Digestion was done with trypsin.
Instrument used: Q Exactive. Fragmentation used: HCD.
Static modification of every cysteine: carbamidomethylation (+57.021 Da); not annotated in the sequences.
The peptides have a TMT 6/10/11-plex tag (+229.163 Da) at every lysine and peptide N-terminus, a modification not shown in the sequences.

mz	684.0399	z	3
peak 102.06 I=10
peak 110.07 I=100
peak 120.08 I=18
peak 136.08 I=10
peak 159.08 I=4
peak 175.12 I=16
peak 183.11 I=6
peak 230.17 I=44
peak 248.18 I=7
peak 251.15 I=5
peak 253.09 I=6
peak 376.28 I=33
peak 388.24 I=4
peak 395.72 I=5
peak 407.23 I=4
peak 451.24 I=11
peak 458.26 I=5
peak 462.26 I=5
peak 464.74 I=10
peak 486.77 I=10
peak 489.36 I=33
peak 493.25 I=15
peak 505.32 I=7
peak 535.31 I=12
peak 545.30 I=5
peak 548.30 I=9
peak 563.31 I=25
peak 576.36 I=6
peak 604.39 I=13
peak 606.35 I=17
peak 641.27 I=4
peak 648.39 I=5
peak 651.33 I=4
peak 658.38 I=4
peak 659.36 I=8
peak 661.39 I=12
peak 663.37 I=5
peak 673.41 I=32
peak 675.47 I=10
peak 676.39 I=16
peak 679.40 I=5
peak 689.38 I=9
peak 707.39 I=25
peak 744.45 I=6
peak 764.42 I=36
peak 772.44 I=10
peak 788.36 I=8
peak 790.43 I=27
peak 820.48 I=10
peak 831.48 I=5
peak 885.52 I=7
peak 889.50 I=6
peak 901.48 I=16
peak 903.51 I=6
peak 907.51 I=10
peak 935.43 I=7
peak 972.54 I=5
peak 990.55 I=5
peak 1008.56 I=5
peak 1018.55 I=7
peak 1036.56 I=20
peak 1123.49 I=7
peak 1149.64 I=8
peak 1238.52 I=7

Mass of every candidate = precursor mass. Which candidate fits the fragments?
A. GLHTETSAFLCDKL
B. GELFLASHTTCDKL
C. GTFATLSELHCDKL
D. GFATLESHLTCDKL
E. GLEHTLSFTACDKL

C
b and y ion matches: 4 for A, 4 for B, 13 for C, 4 for D and 3 for E.

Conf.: 99%
Peak annotations: immonium E (102.06); immonium H (110.07); immonium F (120.08); tag ion (230.17); int LH (251.15); b2 (388.24); y5^2 (451.24); y2 (489.36); b3 (535.31); y3 (604.39); b4 (606.35); a5 (679.40); b5-H2O (689.38); b5 (707.39); y4 (764.42); b6 (820.48); b7-H2O (889.50); y5 (901.48); b7 (907.51); a8 (1008.56); b8-H2O (1018.55); b8 (1036.56); b9 (1149.64)